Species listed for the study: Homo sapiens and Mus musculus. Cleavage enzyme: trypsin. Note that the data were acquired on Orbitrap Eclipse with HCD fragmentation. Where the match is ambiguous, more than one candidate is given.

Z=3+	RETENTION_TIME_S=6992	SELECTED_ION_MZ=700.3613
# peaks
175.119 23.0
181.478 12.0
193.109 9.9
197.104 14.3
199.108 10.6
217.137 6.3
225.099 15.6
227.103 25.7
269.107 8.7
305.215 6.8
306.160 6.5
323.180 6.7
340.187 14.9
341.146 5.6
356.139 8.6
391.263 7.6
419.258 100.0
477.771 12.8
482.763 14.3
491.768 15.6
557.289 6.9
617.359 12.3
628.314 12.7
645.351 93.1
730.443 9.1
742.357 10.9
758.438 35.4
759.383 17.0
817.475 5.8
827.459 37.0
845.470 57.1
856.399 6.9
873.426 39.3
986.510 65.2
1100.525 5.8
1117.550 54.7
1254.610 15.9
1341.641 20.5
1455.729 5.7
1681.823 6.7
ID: [TMTpro]-NPEISHMLNNPELMR (prob. 0.99)
Modified residues: a TMTpro tag on the N-terminus
Theoretical neutral mass: 2098.0624 Da
Share of listed intensity explained: 91%
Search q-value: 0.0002
Observed mass: 2098.062 Da
Order not shown by the fragments: P2-E3, N10-L13
What each peak is: y1 175.119; y2 306.160; y6 759.383; y7 873.426; y8 986.510; y9 1117.550; y10 1254.610; y11 1341.641; b1 419.258; b3 645.351; b4 758.438; b5 845.470; b6++ 491.768; b7++ 557.289; y6-NH3 742.357; y7-NH3 856.399; y9-NH3 1100.525; b5-H2O 827.459; b6-H2O++ 482.763; a1 391.263; a3 617.359; a4 730.443; a5 817.475; int(SH-CO) 197.104; int(PE-CO) 199.108; int(SH) 225.099; int(PE) 227.103; int(HM) 269.107; int(PEI) 340.187; int(NPE) 341.146; int(SHM) 356.139; intact tag 305.215